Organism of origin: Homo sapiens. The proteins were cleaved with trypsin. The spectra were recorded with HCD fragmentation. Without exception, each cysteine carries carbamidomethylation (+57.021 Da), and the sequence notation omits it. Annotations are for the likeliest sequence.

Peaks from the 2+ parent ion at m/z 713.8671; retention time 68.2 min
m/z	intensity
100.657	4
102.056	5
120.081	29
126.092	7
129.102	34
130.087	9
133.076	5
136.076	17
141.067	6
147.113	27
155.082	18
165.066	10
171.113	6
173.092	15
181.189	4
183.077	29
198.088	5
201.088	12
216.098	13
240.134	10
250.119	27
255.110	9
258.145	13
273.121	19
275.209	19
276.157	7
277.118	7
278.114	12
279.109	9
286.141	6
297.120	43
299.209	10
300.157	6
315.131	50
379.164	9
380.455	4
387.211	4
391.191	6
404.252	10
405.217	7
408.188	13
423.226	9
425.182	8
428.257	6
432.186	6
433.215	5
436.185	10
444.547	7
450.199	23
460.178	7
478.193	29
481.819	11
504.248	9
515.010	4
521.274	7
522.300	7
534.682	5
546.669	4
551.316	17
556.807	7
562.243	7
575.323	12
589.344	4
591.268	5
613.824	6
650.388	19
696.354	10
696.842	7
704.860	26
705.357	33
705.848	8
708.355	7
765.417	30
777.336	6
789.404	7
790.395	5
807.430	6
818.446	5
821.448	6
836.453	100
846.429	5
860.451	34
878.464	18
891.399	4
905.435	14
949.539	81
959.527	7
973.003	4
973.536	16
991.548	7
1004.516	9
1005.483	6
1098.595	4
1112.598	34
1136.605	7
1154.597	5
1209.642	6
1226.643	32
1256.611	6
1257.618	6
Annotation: 147.113 = y1 +K, 275.209 = y2 +K, 404.252 = y3 +E, 551.316 = y4 +F, 650.388 = y5 +V, 765.417 = y6 +D, 836.453 = y7 +A, 949.539 = y8 +L, 1112.598 = y9 +Y, 556.807 = y9^2, 1226.643 = y10 +N, 613.824 = y10^2, 201.088 = b2 +[Acetyl]-GT, 315.131 = b3 +N, 478.193 = b4 +Y, 777.336 = b7 +LAD, 129.102 = y1-H2O, 130.087 = y1-NH3, 818.446 = y7-H2O, 183.077 = b2-H2O, 297.120 = b3-H2O, 460.178 = b4-H2O, 173.092 = a2, 450.199 = a4, 704.860 = p-H2O^2, 705.357 = p-NH3^2, 198.088 = internal TN-H2O, 216.098 = internal TN, 240.134 = internal EK-H2O, 250.119 = internal NY-CO, 258.145 = internal EK, 277.118 = internal FE, 278.114 = internal NY, 286.141 = internal ADV, 300.157 = internal LAD, 379.164 = internal TNY, 405.217 = internal FEK, 102.056 = immonium E, 120.081 = immonium F, 136.076 = immonium Y
Suggested sequence: [Acetyl]-GTNYLADVFEKK - confident
Molecular formula: C65H99N15O21
Precursor error: +4.0 ppm
Protein: Protein S100-A7 (S100A7, P31151)
Protein positions: 51-62
Neutral mass: 1425.720 Da